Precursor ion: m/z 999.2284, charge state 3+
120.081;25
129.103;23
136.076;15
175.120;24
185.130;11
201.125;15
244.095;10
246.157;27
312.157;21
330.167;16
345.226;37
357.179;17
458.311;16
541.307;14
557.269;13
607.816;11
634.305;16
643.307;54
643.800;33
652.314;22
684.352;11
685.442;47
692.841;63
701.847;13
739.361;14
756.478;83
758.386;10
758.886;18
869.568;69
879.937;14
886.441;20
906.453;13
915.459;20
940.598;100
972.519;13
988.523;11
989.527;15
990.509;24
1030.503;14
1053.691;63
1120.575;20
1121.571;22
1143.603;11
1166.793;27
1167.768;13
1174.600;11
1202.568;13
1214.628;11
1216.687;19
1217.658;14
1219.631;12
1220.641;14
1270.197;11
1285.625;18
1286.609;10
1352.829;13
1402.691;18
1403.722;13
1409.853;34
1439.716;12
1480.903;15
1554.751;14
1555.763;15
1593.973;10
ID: GMAAAHTVFGSTATVLAGDALLALANLIVAR [99%]
Chemical formula: C133H223N37O39S | Theoretical neutral mass: 2994.6325 Da | Error: +10.3 ppm | Bonds covered: 20 of 30 | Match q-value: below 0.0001 | Species: Nitratidesulfovibrio vulgaris | Measured neutral mass: 2994.663 Da | Order not fixed by the main ion series: G1-V8, G10-S11, T12-A13, N26-L27
Peak identities: imm. F at 120.081, y1 at 175.120, internal-LA at 185.130, internal-TV at 201.125, internal-AGD at 244.095, y2 at 246.157, y3 at 345.226, internal-LAGD at 357.179, y4 at 458.311, b12-18(2+) at 557.269, b14-18(2+) at 643.307, b14(2+) at 652.314, y6 at 685.442, b15-18(2+) at 692.841, b15(2+) at 701.847, b8 at 739.361, y7 at 756.478, b16(2+) at 758.386, b16(2+) 13C at 758.886, y8 at 869.568, b19(2+) at 879.937, b9 at 886.441, b20-18(2+) at 906.453, b20(2+) at 915.459, y9 at 940.598, b11 at 1030.503, y10 at 1053.691, b13 at 1202.568, b14-18 at 1285.625, y13 at 1352.829, b15 at 1402.691, y14 at 1409.853, y15 at 1480.903, y16 at 1593.973

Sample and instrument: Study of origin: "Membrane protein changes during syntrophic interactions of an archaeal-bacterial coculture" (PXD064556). The study covers Nitratidesulfovibrio vulgaris str. Hildenborough and Methanococcus maripaludis S2. Conditions of this sample: material: whole cells; medium: CCMA medium, anaerobic, 37 °C; time: stationary phase. Peptides were produced with trypsin as the protease. MS instrument: Orbitrap Exploris 480 | fragmentation: HCD.